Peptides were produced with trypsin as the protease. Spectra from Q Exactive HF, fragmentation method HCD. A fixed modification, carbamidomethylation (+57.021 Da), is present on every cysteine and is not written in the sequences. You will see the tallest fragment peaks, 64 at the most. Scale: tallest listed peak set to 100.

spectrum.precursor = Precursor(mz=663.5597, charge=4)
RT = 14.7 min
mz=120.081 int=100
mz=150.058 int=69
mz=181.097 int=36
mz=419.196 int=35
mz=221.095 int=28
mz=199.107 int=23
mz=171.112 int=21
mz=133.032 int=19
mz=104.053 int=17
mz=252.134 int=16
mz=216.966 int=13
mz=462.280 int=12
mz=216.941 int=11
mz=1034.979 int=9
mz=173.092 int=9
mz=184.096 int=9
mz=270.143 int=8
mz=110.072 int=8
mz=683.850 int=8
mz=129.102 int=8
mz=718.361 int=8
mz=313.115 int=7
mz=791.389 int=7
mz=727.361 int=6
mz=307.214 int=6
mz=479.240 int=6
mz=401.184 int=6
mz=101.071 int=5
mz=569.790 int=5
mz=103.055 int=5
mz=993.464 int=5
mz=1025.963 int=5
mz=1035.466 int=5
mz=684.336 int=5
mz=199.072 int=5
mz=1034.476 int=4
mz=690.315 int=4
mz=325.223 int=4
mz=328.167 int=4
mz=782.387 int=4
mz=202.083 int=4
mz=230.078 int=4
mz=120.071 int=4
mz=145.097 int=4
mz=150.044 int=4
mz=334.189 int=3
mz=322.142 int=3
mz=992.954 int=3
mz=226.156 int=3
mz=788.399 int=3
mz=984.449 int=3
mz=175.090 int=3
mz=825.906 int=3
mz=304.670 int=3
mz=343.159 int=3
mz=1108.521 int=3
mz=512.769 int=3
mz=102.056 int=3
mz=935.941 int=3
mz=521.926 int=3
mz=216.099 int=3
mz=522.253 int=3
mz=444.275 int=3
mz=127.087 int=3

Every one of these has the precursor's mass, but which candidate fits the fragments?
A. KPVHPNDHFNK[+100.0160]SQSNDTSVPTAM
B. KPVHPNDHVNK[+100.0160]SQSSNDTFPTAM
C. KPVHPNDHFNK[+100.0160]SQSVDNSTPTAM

KPVHPNDHVNK[+100.0160]SQSSNDTFPTAM, candidate B.

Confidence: high, 90%
Explained peaks: 101.071 (imm(Q)), 104.053 (imm(M)), 110.072 (imm(H)), 120.081 (imm(F)), 145.097 (internal TA-CO), 150.058 (y_1), 171.112 (internal PT-CO), 173.092 (internal TA), 181.097 (internal PT-H2O), 199.107 (internal PT), 202.083 (internal SN), 216.099 (internal SQ), 221.095 (y_2), 226.156 (b_2), 230.078 (internal ND), 252.134 (internal PTA-H2O), 270.143 (internal PTA), 307.214 (b_3-H2O), 322.142 (y_3), 325.223 (b_3), 334.189 (internal PVH), 343.159 (internal NK[+100.0160]), 401.184 (y_4-H2O), 419.196 (y_4), 444.275 (b_4-H2O), 462.280 (b_4), 512.769 (b_9++), 569.790 (b_10++), 683.850 (b_11++), 718.361 (b_12-H2O++), 727.361 (b_12++), 782.387 (b_13-H2O++), 788.399 (b_7), 791.389 (b_13++), 825.906 (b_14-H2O++), 984.449 (b_17-NH3++), 992.954 (b_17++), 993.464 (b_17++ iso1), 1034.476 (b_18-H2O++), 1034.979 (b_18-NH3++)